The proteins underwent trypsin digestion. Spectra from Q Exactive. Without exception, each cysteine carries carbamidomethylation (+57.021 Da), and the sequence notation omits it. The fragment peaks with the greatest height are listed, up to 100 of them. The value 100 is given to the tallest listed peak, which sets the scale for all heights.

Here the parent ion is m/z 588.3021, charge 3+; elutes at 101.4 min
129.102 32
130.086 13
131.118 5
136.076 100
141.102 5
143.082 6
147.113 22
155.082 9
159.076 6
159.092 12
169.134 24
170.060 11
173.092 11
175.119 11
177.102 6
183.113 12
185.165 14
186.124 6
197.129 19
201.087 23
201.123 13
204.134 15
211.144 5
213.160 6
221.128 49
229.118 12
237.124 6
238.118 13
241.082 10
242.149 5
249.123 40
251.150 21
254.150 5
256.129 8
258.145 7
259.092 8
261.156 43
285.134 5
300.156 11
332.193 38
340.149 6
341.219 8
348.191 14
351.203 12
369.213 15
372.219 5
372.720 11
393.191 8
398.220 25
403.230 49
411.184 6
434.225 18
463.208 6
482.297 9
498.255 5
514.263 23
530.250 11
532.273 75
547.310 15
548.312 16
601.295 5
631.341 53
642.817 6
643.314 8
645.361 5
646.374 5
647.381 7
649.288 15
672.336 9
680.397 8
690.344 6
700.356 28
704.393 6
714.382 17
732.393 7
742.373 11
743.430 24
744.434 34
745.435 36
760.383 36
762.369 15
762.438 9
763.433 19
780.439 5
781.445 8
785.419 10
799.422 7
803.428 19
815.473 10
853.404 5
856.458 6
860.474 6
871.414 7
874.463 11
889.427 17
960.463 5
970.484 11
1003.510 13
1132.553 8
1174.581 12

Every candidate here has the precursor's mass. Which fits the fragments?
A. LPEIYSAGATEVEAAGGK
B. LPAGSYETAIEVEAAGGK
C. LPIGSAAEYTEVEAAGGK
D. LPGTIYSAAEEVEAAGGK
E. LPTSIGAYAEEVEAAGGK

Option: D; peptide: LPGTIYSAAEEVEAAGGK. b and y ions with a match: 11 for A, 12 for B, 11 for C, 19 for D and 15 for E.

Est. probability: 99%
Peak annotations: y1 (147.113) | y2 (204.134) | y3 (261.156) | y4 (332.193) | y5 (403.230) | y6 (532.273) | y7 (631.341) | y8 (760.383) | y9 (889.427) | y10 (960.463) | b2 (211.144) | b4 (369.213) | b5 (482.297) | b6 (645.361) | b7 (732.393) | b8 (803.428) | b9 (874.463) | b10 (1003.510) | b11 (1132.553) | y1-H2O (129.102) | y1-NH3 (130.086) | y2-H2O (186.124) | y6-H2O (514.263) | y8-H2O (742.373) | y9-H2O (871.414) | b4-H2O (351.203) | b7-H2O (714.382) | b8-H2O (785.419) | b9-H2O (856.458) | a4 (341.219) | a7 (704.393) | internal AA (143.082) | internal PG (155.082) | internal GT (159.076) | internal AE-CO (173.092) | internal AE (201.087) | internal EV-CO (201.123) | internal EV (229.118) | internal PGT-H2O (238.118) | internal EE-H2O (241.082) | internal PGT (256.129) | internal EE (259.092) | internal VEA (300.156) | Imm-Y (136.076)